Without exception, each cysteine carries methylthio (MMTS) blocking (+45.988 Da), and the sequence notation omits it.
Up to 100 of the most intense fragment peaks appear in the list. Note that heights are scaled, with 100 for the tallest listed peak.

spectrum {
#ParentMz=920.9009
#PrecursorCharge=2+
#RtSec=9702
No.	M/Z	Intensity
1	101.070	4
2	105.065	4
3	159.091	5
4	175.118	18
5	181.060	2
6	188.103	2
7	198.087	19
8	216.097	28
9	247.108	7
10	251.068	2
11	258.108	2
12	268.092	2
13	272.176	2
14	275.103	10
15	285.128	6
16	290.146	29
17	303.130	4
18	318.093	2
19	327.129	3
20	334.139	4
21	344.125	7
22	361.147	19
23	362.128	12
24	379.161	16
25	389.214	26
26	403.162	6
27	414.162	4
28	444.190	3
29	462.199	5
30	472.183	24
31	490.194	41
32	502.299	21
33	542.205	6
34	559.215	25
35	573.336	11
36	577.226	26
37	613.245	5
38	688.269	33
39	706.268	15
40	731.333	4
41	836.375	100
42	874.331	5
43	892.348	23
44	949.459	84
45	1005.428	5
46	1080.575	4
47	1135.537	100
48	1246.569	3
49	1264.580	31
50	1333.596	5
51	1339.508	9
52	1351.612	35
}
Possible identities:
1. [Gln->pyro-Glu]-QYSQSEWICNALVDR: 0.99
Mods: cyclisation to pyroglutamate on the N-terminus
Precursor mass error: -2.6 ppm
Protein match: Lysozyme-1 (lys-1, G3C8W1)
Location: 209-223
Organism: Heligmosomoides polygyrus
Neutral mass: 1839.787 Da
Stretches of unproven order: Q1-Y2, S3-Q4, C9-N10
Peak labels:
* 175.118 = y1
* 290.146 = y2
* 389.214 = y3
* 502.299 = y4
* 573.336 = y5
* 836.375 = y7
* 949.459 = y8
* 1135.537 = y9
* 1264.580 = y10
* 1351.612 = y11
* 275.103 = b2
* 490.194 = b4
* 577.226 = b5
* 706.268 = b6
* 892.348 = b7
* 1005.428 = b8
* 1339.508 = b11
* 1246.569 = y10-H2O
* 1333.596 = y11-H2O
* 731.333 = y12-H2O^2+
* 344.125 = b3-H2O
* 472.183 = b4-H2O
* 559.215 = b5-H2O
* 874.331 = b7-H2O
* 247.108 = a2
* 334.139 = a3
* 462.199 = a4
* 188.103 = int(SQ-CO)
* 198.087 = int(SQ-H2O)
* 216.097 = int(SQ)
* 303.130 = int(SQS)
* 379.161 = int(YSQ)
* 403.162 = int(SEW)
* 101.070 = Imm-Q
* 159.091 = Imm-W

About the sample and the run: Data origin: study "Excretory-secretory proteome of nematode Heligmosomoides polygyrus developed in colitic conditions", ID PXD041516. Biological source: Heligmosomoides polygyrus bakeri. Sample details: material: excretory-secretory products; time: L4 stage (6 days post infection). Peptides were generated by digestion with trypsin. The mass spectrometer was LTQ Orbitrap Elite.